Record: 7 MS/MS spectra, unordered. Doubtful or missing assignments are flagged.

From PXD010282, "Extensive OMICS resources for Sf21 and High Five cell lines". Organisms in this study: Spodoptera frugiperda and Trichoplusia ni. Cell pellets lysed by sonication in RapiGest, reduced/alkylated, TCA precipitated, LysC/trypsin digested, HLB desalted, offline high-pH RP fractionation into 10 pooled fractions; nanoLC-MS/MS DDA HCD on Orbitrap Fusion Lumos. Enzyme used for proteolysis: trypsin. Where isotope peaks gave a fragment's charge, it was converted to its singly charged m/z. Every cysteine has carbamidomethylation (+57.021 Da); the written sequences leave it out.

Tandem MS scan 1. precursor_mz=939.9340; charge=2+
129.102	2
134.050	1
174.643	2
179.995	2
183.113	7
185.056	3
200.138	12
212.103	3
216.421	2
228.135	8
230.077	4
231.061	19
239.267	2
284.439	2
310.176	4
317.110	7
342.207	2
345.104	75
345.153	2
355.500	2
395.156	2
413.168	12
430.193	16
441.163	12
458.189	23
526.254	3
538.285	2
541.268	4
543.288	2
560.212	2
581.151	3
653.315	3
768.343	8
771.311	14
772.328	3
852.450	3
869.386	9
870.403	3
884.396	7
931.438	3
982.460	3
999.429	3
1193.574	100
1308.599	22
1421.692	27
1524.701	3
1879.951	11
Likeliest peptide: N(+0.98)DNILDPNLTDDDIYK - fair; alternatively NDN(+0.98)ILDPNLTDDDIYK - speculative
Measured neutral mass: 1877.853 Da
Fragment assignments, assuming the first: y1-H2O = 129.10 | NI-CO internal = 200.14 | PN internal = 212.10 | NI internal = 228.14 | DN internal = 230.08 | b2 = 231.06 | y2 = 310.18 | a3 = 317.11 | b3 = 345.10 | a4 = 430.19 | b4-NH3 = 441.16 | b4 = 458.19 | y4 = 538.29 | y5 = 653.32 | y6 = 768.34 | y7 = 869.39 | y8 = 982.46 | y10 = 1193.57 | y11 = 1308.60 | y12 = 1421.69

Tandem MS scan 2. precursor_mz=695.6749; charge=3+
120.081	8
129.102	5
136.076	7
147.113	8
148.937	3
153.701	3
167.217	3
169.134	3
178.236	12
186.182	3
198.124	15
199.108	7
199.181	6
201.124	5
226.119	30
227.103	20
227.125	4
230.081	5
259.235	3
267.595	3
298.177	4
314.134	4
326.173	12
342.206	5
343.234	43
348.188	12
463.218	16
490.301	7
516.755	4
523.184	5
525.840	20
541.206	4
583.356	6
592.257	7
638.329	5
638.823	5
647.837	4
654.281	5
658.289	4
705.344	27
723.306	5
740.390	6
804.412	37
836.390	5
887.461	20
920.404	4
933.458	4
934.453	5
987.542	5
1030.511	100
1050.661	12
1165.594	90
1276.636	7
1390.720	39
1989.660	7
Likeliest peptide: YM(+15.99)ETIISLSPEVLEDNSK picked at isotope +1 - firm
Intensity explained: 41%
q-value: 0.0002
Measured neutral mass: 2084.003 Da (M+1 peak)
Fragment assignments: y1-H2O = 129.10 | immonium Y = 136.08 | y1 = 147.11 | LSP internal = 298.18 | SPE internal = 314.13 | PEV internal = 326.17 | EVL internal = 342.21 | y3 = 348.19 | y4 = 463.22 | b4-H2O = 523.18 | y5 = 592.26 | b5 = 654.28 | y6 = 705.34 | y7 = 804.41 | b7-H2O = 836.39 | y16^2 = 887.46 | y8 = 933.46 | y9 = 1030.51

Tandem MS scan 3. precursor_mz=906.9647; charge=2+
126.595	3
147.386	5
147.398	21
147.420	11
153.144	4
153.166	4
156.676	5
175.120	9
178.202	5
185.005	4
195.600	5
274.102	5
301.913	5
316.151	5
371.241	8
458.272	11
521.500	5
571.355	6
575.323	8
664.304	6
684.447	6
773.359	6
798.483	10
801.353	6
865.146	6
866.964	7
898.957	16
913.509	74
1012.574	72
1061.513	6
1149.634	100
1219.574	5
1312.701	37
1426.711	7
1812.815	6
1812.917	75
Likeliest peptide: LSDANYHVN(+0.98)NLLSPVR - good; alternatively LSDANYHVNN(+0.98)LLSPVR - speculative
Intensity explained: 76%
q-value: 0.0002
Measured neutral mass: 1811.915 Da
Fragment assignments, assuming the first: y1 = 175.12 | SDA internal = 274.10 | b3 = 316.15 | y3 = 371.24 | y4 = 458.27 | y5 = 571.36 | y10^2 = 575.32 | y6 = 684.45 | a7 = 773.36 | y7 = 798.48 | b7 = 801.35 | y8 = 913.51 | y9 = 1012.57 | y10 = 1149.63 | y11 = 1312.70 | parent = 1812.92

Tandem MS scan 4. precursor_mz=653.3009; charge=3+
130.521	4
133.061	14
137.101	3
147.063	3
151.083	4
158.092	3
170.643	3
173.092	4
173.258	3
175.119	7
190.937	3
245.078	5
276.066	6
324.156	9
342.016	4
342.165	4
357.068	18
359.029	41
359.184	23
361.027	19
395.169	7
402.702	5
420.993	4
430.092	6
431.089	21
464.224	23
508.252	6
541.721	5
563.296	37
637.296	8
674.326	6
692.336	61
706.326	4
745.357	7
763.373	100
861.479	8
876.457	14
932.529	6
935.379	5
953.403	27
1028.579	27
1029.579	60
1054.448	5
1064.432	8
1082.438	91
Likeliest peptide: EQHLESGGDELAEVSW(+15.99)R - fair
Measured neutral mass: 1956.881 Da
Fragment assignments: y1-NH3 = 158.09 | y1 = 175.12 | DE internal = 245.08 | y2-H2O = 359.18 | b3 = 395.17 | y3 = 464.22 | b4 = 508.25 | b10^2 = 541.72 | y4 = 563.30 | b5 = 637.30 | y5-H2O = 674.33 | y5 = 692.34 | y6-H2O = 745.36 | y6 = 763.37 | y7 = 876.46 | b9-H2O = 935.38 | b9 = 953.40 | a10 = 1054.45 | b10-H2O = 1064.43 | b10 = 1082.44

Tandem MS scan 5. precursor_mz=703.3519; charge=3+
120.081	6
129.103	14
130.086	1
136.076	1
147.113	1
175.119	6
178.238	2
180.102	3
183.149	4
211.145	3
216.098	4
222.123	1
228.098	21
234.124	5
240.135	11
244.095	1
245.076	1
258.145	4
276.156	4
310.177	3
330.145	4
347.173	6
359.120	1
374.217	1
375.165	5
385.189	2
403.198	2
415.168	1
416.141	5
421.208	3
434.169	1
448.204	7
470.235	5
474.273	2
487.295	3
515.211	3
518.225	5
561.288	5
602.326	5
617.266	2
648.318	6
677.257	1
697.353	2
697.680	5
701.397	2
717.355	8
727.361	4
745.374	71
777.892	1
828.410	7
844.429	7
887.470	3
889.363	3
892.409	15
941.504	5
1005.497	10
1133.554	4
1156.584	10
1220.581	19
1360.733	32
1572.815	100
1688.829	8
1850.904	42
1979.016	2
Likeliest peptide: EKYDPN(+0.98)GFRDALVQGLER - good
Intensity explained: 44%
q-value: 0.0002
Measured neutral mass: 2107.034 Da
Fragment assignments: immonium F = 120.08 | immonium Y = 136.08 | y1 = 175.12 | b2-H2O = 240.14 | b2 = 258.15 | b3-H2O = 403.20 | b3 = 421.21 | y4 = 474.27 | b4-H2O = 518.23 | y5 = 602.33 | parent-H2O^3 = 697.35 | parent-NH3^3 = 697.68 | y6 = 701.40 | y15^2 = 844.43 | y12 = 1360.73 | y14 = 1572.82 | y16 = 1850.90 | y17 = 1979.02

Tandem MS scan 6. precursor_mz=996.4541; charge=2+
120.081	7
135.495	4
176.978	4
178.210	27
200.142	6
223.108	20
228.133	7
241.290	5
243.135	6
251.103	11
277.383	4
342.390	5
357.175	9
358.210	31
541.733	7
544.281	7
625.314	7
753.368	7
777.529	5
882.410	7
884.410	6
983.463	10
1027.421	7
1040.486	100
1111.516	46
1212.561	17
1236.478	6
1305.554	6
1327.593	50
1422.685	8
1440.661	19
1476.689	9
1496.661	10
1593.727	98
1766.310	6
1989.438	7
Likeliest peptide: SYFPPGTEFEEYWPNK picked at isotope +1 - tentative
Measured neutral mass: 1990.894 Da (M+1 peak)
Fragment assignments: immonium F = 120.08 | a2 = 223.11 | b2 = 251.10 | y3 = 358.21 | y4 = 544.28 | y12 = 1496.66 | y13 = 1593.73

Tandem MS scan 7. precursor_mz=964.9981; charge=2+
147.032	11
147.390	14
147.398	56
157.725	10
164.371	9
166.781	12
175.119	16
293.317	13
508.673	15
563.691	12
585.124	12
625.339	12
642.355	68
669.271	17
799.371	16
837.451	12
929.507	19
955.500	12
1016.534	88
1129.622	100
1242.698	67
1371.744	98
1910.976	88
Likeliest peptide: QYQHELLSSTVPEIQR picked at isotope +1 - good
Intensity explained: 62%
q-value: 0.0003
Measured neutral mass: 1927.982 Da (M+1 peak)
Fragment assignments: y1 = 175.12 | y5 = 642.36 | b6 = 799.37 | y8 = 929.51 | parent-H2O^2 = 955.50 | y9 = 1016.53 | y10 = 1129.62 | y11 = 1242.70 | y12 = 1371.74